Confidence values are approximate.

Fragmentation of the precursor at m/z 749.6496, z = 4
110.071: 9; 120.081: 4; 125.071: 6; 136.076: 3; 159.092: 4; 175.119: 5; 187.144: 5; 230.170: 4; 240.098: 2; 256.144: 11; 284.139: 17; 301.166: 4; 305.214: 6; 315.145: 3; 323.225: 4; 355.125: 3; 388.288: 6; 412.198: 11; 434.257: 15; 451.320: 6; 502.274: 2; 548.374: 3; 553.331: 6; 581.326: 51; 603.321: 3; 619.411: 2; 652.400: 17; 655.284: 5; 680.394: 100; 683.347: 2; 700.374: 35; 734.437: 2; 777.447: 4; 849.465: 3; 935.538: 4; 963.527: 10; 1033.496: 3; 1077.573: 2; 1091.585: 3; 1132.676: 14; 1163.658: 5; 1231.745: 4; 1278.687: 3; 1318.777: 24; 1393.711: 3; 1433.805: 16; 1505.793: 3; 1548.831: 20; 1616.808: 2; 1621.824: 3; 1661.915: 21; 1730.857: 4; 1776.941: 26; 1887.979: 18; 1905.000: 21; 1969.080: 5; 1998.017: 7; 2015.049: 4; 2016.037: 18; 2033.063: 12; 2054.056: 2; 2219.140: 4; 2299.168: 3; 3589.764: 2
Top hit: [+304.2071]-EFVPWQQDLDDSVK[+304.2071]PTQQAR
Confidence: confident
Share of listed intensity explained: 84%; Bond coverage: 17 of 19; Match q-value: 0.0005; Protein: 5'-AMP-activated protein kinase subunit beta-2 (Prkab2, Q9QZH4); Protein's organism: Rattus norvegicus; Neutral mass: 2994.569 Da
Fragment ions: 120.081 = imm. F | 159.092 = imm. W | 175.119 = y1 | 256.144 = int PW-CO | 284.139 = int PW | 305.214 = cleaved tag | 315.145 = int WQ | 412.198 = int PWQ | 434.257 = b1 | 502.274 = y4 | 553.331 = a2 | 581.326 = b2 | 603.321 = y5 | 619.411 = int SVK[+304.2071] | 652.400 = a3 | 655.284 = int PWQQD | 680.394 = b3 | 683.347 = y6-NH3 | 700.374 = y6 | 734.437 = int DSVK[+304.2071] | 777.447 = b4 | 935.538 = a5 | 963.527 = b5 | 1091.585 = b6 | 1132.676 = y7 | 1231.745 = y8 | 1318.777 = y9 | 1433.805 = y10 | 1548.831 = y11 | 1661.915 = y12 | 1776.941 = y13 | 1887.979 = y14-NH3 | 1905.000 = y14 | 2015.049 = y15-H2O | 2016.037 = y15-NH3 | 2033.063 = y15 | 2219.140 = y16 | 2299.168 = y17-NH3

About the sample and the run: Taxon: Rattus norvegicus. Sample details: material: hippocampus; time: young adult (8 weeks old at start); tmt mix: ethanol gavage and water gavage rats; fraction: 24. The protease here was trypsin. These spectra were measured on Q Exactive HF.